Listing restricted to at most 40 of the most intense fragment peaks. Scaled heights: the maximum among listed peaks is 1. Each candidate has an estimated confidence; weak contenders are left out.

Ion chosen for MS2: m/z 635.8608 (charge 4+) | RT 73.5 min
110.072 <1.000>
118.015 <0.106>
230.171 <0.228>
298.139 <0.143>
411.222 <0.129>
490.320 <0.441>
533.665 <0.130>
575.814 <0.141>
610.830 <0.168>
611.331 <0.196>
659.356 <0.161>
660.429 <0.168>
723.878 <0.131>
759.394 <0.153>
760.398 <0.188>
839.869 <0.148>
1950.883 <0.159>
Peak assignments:
* 490.320 = y3
* 660.429 = y5
* 610.830 = b6^2+
* 659.356 = b7^2+
* 723.878 = b8^2+
* 759.394 = b9^2+
* 298.139 = int(APE)
* 411.222 = int(PEAI)
* 110.072 = imm. H
* 230.171 = tag ion
* 611.331 = b6^2+ iso1
Plausible peptides:
1. (+229.16)-K(+229.16)WDTC(+57.02)APEAILHAVGGK(+229.16) (probable, 90%)
PTMs: a TMT 6/10/11-plex tag on the N-terminus, a TMT 6/10/11-plex tag on K1, carbamidomethylation on C5 and a TMT 6/10/11-plex tag on K17
Theoretical neutral mass: 2539.4189 Da
Bond coverage: 6 of 16
From protein: 3'(2'),5'-bisphosphate nucleotidase 1 isoform X1 (bpnt1, A0ACD6B7E4)
Protein positions: 267-283
Observed mass: 2539.414 Da
Order taken from the database: K1-A6, I10-H12, A13-V14, G15-K17

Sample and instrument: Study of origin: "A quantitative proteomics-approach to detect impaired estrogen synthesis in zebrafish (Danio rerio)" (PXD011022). Origin (species): Danio rerio. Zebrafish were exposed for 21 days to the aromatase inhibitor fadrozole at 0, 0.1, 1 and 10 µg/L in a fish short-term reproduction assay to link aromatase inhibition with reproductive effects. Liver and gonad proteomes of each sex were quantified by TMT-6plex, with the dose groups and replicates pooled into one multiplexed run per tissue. The digest was prepared with trypsin. The instrument in this experiment was Q Exactive.